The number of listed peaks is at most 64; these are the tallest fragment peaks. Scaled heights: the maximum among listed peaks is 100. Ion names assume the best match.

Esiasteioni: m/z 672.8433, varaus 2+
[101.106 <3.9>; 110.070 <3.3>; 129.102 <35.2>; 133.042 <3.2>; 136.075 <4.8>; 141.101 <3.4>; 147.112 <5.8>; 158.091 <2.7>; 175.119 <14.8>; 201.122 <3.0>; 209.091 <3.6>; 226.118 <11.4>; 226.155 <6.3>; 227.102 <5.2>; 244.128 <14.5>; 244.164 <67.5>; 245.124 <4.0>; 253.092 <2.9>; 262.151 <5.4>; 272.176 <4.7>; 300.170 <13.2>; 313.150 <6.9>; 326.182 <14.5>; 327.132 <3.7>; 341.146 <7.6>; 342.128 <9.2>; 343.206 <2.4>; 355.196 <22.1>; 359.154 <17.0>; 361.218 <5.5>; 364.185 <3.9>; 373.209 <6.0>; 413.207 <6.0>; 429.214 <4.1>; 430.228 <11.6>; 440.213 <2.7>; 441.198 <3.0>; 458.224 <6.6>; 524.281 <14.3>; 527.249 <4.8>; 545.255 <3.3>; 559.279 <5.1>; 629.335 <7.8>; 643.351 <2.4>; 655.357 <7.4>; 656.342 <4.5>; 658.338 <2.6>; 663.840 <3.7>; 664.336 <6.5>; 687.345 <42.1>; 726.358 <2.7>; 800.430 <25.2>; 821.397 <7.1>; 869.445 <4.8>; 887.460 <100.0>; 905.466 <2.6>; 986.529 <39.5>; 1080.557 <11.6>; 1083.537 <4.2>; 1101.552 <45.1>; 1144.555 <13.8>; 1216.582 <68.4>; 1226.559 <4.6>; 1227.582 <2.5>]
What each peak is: 175.119 = y1, 262.151 = y2, 361.218 = y3, 524.281 = y4, 687.345 = y5, 800.430 = y6, 887.460 = y7, 986.529 = y8, 1101.552 = y9, 1216.582 = y10, 244.128 = b2, 359.154 = b3, 458.224 = b4, 545.255 = b5, 658.338 = b6, 821.397 = b7, 1083.537 = b9, 158.091 = y1-NH3, 245.124 = y2-NH3, 343.206 = y3-H2O, 869.445 = y7-H2O, 226.118 = b2-H2O, 227.102 = b2-NH3, 341.146 = b3-H2O, 342.128 = b3-NH3, 440.213 = b4-H2O, 441.198 = b4-NH3, 527.249 = b5-H2O, 101.106 = a1, 430.228 = a4, 663.840 = precursor-H2O^2, 664.336 = precursor-NH3^2, 201.122 = int. SI, 327.132 = int. YY, 364.185 = int. SIY, 136.075 = Imm-Y
Candidates:
- KDDVSIYYVSR, probability 0.99
Precursor neutral mass: 1343.672 Da
Residues the ladder does not order: none

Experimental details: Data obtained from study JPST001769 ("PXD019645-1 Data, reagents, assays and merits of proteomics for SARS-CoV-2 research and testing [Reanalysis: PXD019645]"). The protease used was trypsin. Data acquired on Orbitrap Fusion Lumos.